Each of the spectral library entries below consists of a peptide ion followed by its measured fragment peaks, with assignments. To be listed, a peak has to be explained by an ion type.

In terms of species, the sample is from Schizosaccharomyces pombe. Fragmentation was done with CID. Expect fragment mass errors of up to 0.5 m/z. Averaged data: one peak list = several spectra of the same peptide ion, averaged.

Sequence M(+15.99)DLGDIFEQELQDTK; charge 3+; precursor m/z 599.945
248.20 15 y2
363.20 50 y3
376.20 16 b3
431.40 17 y7 2+
469.40 41 b8 2+
473.20 17 y4-H2O
491.20 51 y4
548.40 51 b5
549.30 17 b5 13C
661.30 100 b6
662.40 32 b6 13C
712.20 22 y12 2+
718.60 24 b12 2+
733.40 56 y6
734.60 24 y6 13C
808.40 63 b7
809.40 36 b7 13C
844.40 14 y7-NH3
861.40 36 y7
937.50 25 b8
990.50 19 y8
1065.50 16 b9
1194.50 43 b10
Probability: 99%

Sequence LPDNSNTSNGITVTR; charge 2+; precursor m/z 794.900
276.20 16 y2
375.20 12 y3
440.30 8 b4
476.30 61 y4
477.30 10 y4 13C
589.30 8 y5
646.40 46 y6
647.40 9 y6 13C
724.30 9 b7-H2O
729.60 45 y14-H2O 2+
738.50 65 y14 2+
743.50 6 y7-NH3
760.50 29 y7
761.40 18 y7 13C
786.30 100 prec-H2O 2+
829.40 6 b8
847.50 53 y8
848.50 21 y8 13C
943.40 7 b9
948.50 41 y9
949.50 17 y9 13C
983.40 7 b10-NH3
1045.60 7 y10-NH3
1062.50 34 y10
1063.60 17 y10 13C
1096.60 8 b11-NH3
1113.40 9 b11
1149.60 25 y11
1150.60 12 y11 13C
1263.50 22 y12
1264.70 13 y12 13C
1361.60 7 y13-NH3
1378.60 19 y13
1379.60 11 y13 13C
Probability: 99%